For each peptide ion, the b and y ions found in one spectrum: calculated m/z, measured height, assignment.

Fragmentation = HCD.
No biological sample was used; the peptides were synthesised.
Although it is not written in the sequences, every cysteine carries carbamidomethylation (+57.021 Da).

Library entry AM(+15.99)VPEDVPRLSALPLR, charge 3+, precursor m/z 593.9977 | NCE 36
175.12;110 y1, 219.08;367 b2, 318.15;42 b3, 385.25;22 y7²⁺, 385.26;22 y3, 463.30;5 y8²⁺
498.34;8 y4, 511.83;81 y9²⁺, 561.36;342 y10²⁺, 569.38;7 y5, 618.87;119 y11²⁺, 656.41;19 y6
683.40;69 y12²⁺, 731.92;999 y13²⁺, 769.49;25 y7, 781.46;254 y14²⁺, 1022.65;3 y9

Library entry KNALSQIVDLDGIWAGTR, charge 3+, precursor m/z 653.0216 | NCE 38
175.12;177 y1, 243.15;33 b2, 257.65;7 b5²⁺, 276.17;45 y2, 295.66;7 y5²⁺, 314.18;39 b3
321.68;13 b6²⁺, 333.19;270 y3, 378.22;10 b7²⁺, 404.23;386 y4, 427.27;127 b4, 427.76;9 b8²⁺
438.22;9 y8²⁺, 485.27;9 b9²⁺, 514.30;71 b5, 590.30;999 y5, 642.36;415 b6, 703.39;103 y6
755.44;330 b7, 760.41;686 y7, 841.45;8 b16²⁺, 854.51;61 b8, 875.44;466 y8, 969.54;210 b9
988.52;140 y9, 1082.62;11 b10, 1103.55;275 y10, 1202.62;62 y11, 1254.67;44 b12

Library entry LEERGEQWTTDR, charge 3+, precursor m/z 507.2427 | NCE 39
175.12;999 y1, 243.13;143 b2, 290.15;44 y2, 391.19;361 y3, 492.24;671 y4, 574.78;109 y9²⁺
639.30;386 y10²⁺, 678.32;353 y5, 703.82;416 y11²⁺, 714.34;261 b6, 842.40;218 b7, 992.44;61 y8

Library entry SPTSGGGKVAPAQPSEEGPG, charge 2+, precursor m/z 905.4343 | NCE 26
173.09;463 y2, 185.09;57 b2, 230.11;262 y3, 286.14;34 b3, 359.16;93 y4, 373.17;30 b4
430.19;25 b5, 487.21;19 b6, 488.20;43 y5, 544.24;21 b7, 569.80;76 b13²⁺, 575.23;22 y6
618.32;23 b14²⁺, 661.84;25 b15²⁺, 662.33;13 y14²⁺, 672.28;979 y7, 726.36;58 b16²⁺, 771.40;197 b9
790.88;177 b17²⁺, 800.34;64 y8, 813.39;12 y18²⁺, 819.39;169 b18²⁺, 842.44;688 b10, 861.92;27 y19²⁺
867.92;19 b19²⁺, 871.38;10 y9, 939.49;22 b11, 968.43;396 y10, 1010.53;121 b12, 1039.47;97 y11
1138.59;999 b13, 1235.64;17 b14, 1266.63;16 y13, 1322.67;47 b15, 1323.65;30 y14, 1380.68;25 y15
1437.70;32 y16, 1451.71;88 b16, 1524.73;25 y17, 1580.76;83 b17, 1625.78;11 y18, 1637.78;100 b18

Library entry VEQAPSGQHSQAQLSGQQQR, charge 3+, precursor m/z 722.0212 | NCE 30
175.12;33 y1, 229.12;162 b2, 357.18;234 b3, 428.21;90 b4, 431.24;19 y3, 559.29;13 y4
616.32;80 y5, 684.34;65 y12²⁺, 703.35;181 y6, 776.88;49 y14²⁺, 816.43;99 y7, 820.40;79 y15²⁺
868.92;999 y16²⁺, 904.44;327 y17²⁺, 944.49;45 y8, 968.47;67 y18²⁺, 1015.53;70 y9, 1032.99;17 y19²⁺
1143.59;32 y10, 1230.62;45 y11, 1367.68;31 y12

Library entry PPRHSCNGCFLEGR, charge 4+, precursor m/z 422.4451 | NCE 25
175.12;62 y1, 181.10;4 y3²⁺, 232.14;286 y2, 237.64;39 y4²⁺, 283.80;4 b7³⁺, 302.80;66 b8³⁺
311.17;16 y5²⁺, 351.21;7 b3, 356.15;9 b9³⁺, 361.18;999 y3, 368.17;9 b6²⁺, 405.17;7 b10³⁺
425.19;64 b7²⁺, 453.70;248 b8²⁺, 474.27;446 y4, 530.57;4 y13³⁺, 533.72;981 b9²⁺, 575.30;7 b5
607.25;543 b10²⁺, 621.34;142 y5, 663.80;51 b11²⁺, 781.37;7 y6, 906.40;8 b8, 1066.43;4 b9

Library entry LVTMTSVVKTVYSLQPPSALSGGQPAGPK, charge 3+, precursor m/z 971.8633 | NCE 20
147.11;6 y1, 213.16;18 b2, 301.19;11 y3, 314.21;15 b3, 469.28;25 y5, 546.30;16 b5
583.81;13 y13²⁺, 632.34;999 y14²⁺, 633.33;191 b6, 661.87;12 b12²⁺, 705.39;23 b13²⁺, 711.38;42 y8
732.40;16 b7, 752.91;53 y16²⁺, 761.93;11 b14²⁺, 796.43;15 y17²⁺, 798.41;51 y9, 825.96;72 b15²⁺
874.49;29 b16²⁺, 911.49;54 y10, 982.53;15 y11, 1069.56;21 y12, 1159.68;33 b11, 1166.62;62 y13
1263.67;321 y14, 1300.69;13 y26²⁺, 1322.74;30 b12, 1391.73;26 y15, 1522.85;26 b14, 1650.91;156 b15

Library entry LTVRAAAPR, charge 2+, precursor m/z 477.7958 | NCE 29
175.12;422 y1, 215.14;279 b2, 272.17;135 y2, 321.20;25 y6²⁺, 343.21;140 y3, 370.73;143 y7²⁺
414.25;219 y4, 421.25;37 y8²⁺, 470.31;203 b4, 485.28;520 y5, 541.35;33 b5, 612.38;142 b6
683.42;999 b7, 780.47;296 b8

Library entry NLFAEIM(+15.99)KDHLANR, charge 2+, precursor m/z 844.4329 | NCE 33
175.12;347 y1, 228.13;679 b2, 289.16;151 y2, 360.20;271 y3, 375.20;647 b3, 446.24;164 b4
473.28;147 y4, 500.75;114 y8²⁺, 557.30;122 y9²⁺, 575.28;257 b5, 610.34;999 y5, 621.82;100 y10²⁺
657.34;160 y11²⁺, 688.37;81 b6, 725.37;346 y6, 730.87;344 y12²⁺, 853.46;352 y7, 1000.50;205 y8
1078.52;78 b9, 1113.58;213 y9, 1242.63;177 y10, 1313.66;228 y11, 1460.73;169 y12

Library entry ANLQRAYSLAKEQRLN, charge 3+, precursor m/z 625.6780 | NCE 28
133.06;125 y1, 186.09;158 b2, 246.14;27 y2, 299.17;41 b3, 394.22;398 y6²⁺, 402.25;68 y3
409.22;29 b7²⁺, 429.74;357 y7²⁺, 452.74;140 b8²⁺, 486.29;158 y8²⁺, 509.28;98 b9²⁺, 529.80;108 y9²⁺
530.30;429 y4, 544.80;65 b10²⁺, 583.33;38 b5, 608.84;59 b11²⁺, 611.33;118 y10²⁺, 646.85;30 y11²⁺
654.37;81 b6, 659.35;999 y5, 673.36;317 b12²⁺, 724.90;35 y12²⁺, 737.39;42 b13²⁺, 787.44;521 y6
788.93;108 y13²⁺, 815.44;49 b14²⁺, 817.43;116 b7, 845.47;168 y14²⁺, 858.48;348 y7, 871.99;64 b15²⁺
902.49;41 y15²⁺, 904.46;296 b8, 971.56;57 y8, 1017.55;264 b9, 1058.60;51 y9, 1088.58;468 b10
1216.68;20 b11

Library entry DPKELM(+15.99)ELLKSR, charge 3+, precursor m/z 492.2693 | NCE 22
175.12;70 y1, 213.09;123 b2, 252.17;49 y4²⁺, 262.15;67 y2, 308.71;182 y5²⁺, 341.18;44 b3
365.68;44 b6²⁺, 390.25;236 y3, 430.20;133 b7²⁺, 446.75;74 y7²⁺, 470.22;56 b4, 486.74;90 b8²⁺
503.33;289 y4, 567.81;999 y9²⁺, 631.86;459 y10²⁺, 859.39;121 b7

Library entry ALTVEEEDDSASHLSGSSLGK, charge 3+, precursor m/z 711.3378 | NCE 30
147.11;337 y1, 185.13;318 b2, 204.13;420 y2, 286.18;122 b3, 317.22;128 y3, 385.24;158 b4
522.28;154 y11²⁺, 548.30;224 y6, 565.79;103 y12²⁺, 623.31;232 y13²⁺, 635.34;618 y7, 680.82;238 y14²⁺
745.34;394 y15²⁺, 748.42;260 y8, 809.86;944 y16²⁺, 874.38;999 y17²⁺, 885.48;157 y9, 1043.55;128 y11

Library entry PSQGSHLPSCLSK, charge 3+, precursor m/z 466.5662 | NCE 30
147.11;74 y1, 185.09;73 b2, 234.14;92 y2, 297.64;496 b6²⁺, 313.15;18 b3, 346.18;213 y6²⁺
347.23;31 y3, 354.18;80 b7²⁺, 370.17;6 b4, 402.72;24 y7²⁺, 446.22;6 b9²⁺, 457.20;41 b5
471.25;26 y8²⁺, 507.26;59 y4, 514.76;7 y9²⁺, 526.23;9 b10²⁺, 543.27;68 y10²⁺, 594.26;486 b6
607.30;29 y11²⁺, 650.82;357 y12²⁺, 691.34;999 y6, 707.35;56 b7, 804.43;93 y7, 941.49;10 y8
1085.54;35 y10